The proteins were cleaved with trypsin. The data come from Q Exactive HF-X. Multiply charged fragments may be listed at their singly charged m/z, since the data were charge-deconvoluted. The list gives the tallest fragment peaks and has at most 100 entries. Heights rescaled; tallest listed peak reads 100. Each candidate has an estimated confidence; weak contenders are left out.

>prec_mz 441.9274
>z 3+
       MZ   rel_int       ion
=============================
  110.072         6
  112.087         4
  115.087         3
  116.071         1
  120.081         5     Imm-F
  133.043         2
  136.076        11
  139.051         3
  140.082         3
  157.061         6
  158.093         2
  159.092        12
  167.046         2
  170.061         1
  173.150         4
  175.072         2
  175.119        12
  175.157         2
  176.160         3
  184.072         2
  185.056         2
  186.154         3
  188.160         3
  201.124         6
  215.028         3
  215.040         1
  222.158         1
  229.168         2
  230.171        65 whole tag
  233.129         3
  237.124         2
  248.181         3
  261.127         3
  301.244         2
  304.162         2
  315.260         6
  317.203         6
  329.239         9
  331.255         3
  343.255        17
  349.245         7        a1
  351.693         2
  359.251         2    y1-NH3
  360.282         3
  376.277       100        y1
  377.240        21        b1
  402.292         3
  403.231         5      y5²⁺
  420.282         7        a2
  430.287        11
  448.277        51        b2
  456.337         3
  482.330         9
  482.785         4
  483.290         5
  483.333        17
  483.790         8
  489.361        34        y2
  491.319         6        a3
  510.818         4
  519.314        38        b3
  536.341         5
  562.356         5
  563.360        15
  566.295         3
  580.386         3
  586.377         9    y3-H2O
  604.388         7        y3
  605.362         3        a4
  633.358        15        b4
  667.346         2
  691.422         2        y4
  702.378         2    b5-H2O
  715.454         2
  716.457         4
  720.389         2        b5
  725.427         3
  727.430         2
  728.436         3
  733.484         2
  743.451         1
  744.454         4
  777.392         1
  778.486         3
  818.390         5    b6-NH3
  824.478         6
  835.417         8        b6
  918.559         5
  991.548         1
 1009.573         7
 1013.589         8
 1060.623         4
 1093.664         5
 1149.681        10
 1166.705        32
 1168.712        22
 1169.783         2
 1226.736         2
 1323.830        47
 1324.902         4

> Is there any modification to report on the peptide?
Yes. Modification(s): a TMT 6/10/11-plex tag on the N-terminus and a TMT 6/10/11-plex tag on K8.

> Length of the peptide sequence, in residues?
Residues: 8.

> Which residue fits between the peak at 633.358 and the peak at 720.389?
It works out to 87.031, which fits serine (S) (residue mass 87.032).

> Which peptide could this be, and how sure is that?
[TMT6plex]-FAANSDLK[TMT6plex] (99%)

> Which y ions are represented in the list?
y1, y2, y3, y4 and y5.